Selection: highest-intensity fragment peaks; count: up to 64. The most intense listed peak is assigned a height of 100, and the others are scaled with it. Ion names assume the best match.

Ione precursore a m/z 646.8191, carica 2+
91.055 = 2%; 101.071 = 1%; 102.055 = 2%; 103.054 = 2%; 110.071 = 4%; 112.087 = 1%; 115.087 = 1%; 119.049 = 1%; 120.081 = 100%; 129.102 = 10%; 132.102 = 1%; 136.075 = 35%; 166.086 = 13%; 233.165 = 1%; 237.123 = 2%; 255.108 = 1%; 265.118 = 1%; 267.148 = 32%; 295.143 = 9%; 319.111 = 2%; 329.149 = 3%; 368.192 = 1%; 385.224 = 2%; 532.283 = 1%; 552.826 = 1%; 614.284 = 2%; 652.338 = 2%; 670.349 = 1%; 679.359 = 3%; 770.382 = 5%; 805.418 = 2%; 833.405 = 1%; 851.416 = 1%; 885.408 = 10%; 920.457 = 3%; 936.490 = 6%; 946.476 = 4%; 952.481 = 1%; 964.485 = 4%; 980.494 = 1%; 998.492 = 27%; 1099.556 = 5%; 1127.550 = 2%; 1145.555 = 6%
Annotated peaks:
Imm-R-NH3 112.087
Imm-F 120.081
Imm-Y 136.075
y1 166.086
TY-CO internal 237.123
TY internal 265.118
a2 267.148
b2 295.143
y2 329.149
FIDR internal 532.283
y5 614.284
b5 679.359
y6 770.382
y7 885.408
a8 936.490
b8-H2O 946.476
b8 964.485
y8 998.492
a9 1099.556
b9 1127.550
y9 1145.555
Suggested sequence: FFIDRPSTYF [almost certain, 99%]
Modified residues: none; Formula: C64H85N13O16; Matched intensity: 85%; Cleavages seen: 7 of 9; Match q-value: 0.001; Protein: BTB/POZ domain-containing protein KCTD14 (KCTD14, Q9BQ13); Protein positions: 77-86; Taxon: Homo sapiens

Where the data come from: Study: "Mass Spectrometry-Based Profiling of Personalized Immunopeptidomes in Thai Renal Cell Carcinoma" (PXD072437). Sample origin: Homo sapiens. Tissue pulverised and lysed; HLA class I complexes immunopurified with W6/32 antibody on Protein G; peptides eluted in 10% acetic acid; offline RP-HPLC into 11 pooled fractions; nano LC-MS/MS on Q Exactive, label-free. Sample conditions: material: kidney tumour tissue; clinical group: renal cell carcinoma; extract: HLA class I immunopeptides (W6/32 immunoprecipitation); fraction: 7. The peptides under study were measured in the absence of a protease digestion step. Recorded on Q Exactive HF.